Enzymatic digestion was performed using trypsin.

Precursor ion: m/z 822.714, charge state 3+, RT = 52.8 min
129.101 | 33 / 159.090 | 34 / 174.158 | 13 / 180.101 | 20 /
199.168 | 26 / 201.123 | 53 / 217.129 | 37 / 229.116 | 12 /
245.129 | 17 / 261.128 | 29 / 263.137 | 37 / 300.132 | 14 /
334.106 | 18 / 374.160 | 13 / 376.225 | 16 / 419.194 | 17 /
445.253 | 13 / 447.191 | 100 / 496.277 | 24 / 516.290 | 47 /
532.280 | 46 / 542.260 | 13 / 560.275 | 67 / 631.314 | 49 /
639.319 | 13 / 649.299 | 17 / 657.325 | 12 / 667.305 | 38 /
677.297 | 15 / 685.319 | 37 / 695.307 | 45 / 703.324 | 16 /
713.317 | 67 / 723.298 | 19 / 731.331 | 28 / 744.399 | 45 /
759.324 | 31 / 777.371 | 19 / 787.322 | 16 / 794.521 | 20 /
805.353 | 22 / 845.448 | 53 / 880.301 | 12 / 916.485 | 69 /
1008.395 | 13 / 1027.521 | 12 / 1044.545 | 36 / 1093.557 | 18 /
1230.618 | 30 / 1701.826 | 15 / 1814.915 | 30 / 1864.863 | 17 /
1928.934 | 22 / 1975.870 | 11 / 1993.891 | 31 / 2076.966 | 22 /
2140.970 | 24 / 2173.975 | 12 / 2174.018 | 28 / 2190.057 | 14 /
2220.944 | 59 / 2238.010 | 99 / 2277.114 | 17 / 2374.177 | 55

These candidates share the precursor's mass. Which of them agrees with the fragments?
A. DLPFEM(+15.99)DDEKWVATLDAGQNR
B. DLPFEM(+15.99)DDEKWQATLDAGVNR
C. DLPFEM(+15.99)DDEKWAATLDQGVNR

Answer: B, DLPFEM(+15.99)DDEKWQATLDAGVNR.

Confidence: 0.99
Peak labels: {"y4": 445.253, "y5": 516.290, "y6": 631.314, "y7": 744.399, "y8": 845.448, "y9": 916.485, "y10": 1044.545, "y11": 1230.618, "y16": 1864.863, "y17": 1993.891, "y18": 2140.970, "y19": 2238.010, "b2": 229.116, "y10-NH3": 1027.521, "y17-H2O": 1975.870, "y18-CH4SO": 2076.966, "y19-CH4SO": 2174.018, "b6-CH4SO": 685.319, "a2": 201.123, "imm. W": 159.090}